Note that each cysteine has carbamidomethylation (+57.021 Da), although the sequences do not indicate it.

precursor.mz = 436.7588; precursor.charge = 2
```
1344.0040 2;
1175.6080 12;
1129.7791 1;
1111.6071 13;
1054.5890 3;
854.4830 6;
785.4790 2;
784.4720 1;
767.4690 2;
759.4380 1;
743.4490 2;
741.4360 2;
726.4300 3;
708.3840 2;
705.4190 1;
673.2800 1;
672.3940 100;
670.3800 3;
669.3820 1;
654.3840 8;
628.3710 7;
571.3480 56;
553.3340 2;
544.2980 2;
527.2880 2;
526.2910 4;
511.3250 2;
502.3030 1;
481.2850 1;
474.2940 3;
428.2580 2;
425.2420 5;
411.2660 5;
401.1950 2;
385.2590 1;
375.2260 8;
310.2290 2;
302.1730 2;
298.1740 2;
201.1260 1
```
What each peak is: 375.2260 -> y3, 474.2940 -> y4, 571.3480 -> y5, 672.3940 -> y6, 785.4790 -> y7, 201.1260 -> b2, 302.1730 -> b3, 553.3340 -> y5-H2O, 654.3840 -> y6-H2O, 767.4690 -> y7-H2O, 425.2420 -> int. PVID
Match: SITPVIDK
Probability: 0.99
Modified residues: none
Monoisotopic mass: 871.5015 Da
Share of listed intensity explained: 68%
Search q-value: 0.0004
Order taken from the database: I6-K8

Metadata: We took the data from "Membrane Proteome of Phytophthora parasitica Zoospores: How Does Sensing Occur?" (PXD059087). The analysed material came from Phytophthora nicotianae. Conditions of this sample: material: zoospore flagella membrane fraction; time: zoospore stage; medium: V8 liquid medium, then 2% water agar for 7 days, zoospores released in water; extract: membrane-enriched (Mem-PER), SDS-PAGE gel band in-gel tryptic digest. Peptides were generated by digestion with trypsin. Instrument used: timsTOF Pro.